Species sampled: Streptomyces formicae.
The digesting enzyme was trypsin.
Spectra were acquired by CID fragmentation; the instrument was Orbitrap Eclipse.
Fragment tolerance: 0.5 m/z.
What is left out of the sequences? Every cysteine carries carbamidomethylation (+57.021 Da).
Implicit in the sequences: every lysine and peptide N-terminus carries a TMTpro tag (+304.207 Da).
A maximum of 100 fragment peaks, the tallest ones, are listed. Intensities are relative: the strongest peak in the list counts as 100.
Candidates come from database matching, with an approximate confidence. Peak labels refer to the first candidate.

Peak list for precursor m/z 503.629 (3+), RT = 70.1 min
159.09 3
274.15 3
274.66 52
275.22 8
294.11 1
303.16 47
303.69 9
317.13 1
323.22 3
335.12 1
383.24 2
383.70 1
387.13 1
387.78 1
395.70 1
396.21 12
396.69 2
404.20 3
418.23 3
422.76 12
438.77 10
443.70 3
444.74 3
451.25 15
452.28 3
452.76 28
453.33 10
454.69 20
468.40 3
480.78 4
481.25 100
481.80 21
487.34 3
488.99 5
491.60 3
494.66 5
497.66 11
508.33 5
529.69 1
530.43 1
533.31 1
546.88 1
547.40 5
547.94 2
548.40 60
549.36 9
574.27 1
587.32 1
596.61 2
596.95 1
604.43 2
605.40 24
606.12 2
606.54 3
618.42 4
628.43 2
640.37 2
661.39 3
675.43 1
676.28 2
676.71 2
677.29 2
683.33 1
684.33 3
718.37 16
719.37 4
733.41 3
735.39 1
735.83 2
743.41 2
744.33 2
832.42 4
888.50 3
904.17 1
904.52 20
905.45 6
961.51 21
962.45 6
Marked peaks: {"451.25": "y1", "548.40": "y2", "274.66": "y2(2+)", "605.40": "y3", "303.16": "y3(2+)", "396.21": "y4(2+)", "488.99": "y7(2+)", "418.23": "b1", "661.39": "b4", "718.37": "b5", "904.52": "b6", "452.76": "b6(2+)", "961.51": "b7", "481.25": "b7(2+)", "888.50": "y6-17", "443.70": "b6-18(2+)", "497.66": "prec-18(3+)", "159.09": "imm(W)", "452.28": "y1 M+1", "549.36": "y2 M+1", "719.37": "b5 M+1", "962.45": "b7 M+1"}
Shortlist:
#1 LDAGGWGPK (99%)
Modified residues: only the fixed ones
Intensity explained: 69%
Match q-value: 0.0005
Protein: Secreted protein (KY5_7760c, A0A291QMJ3)
Protein positions: 138-146
Observed mass: 1507.865 Da
Order taken from the database: A3-G4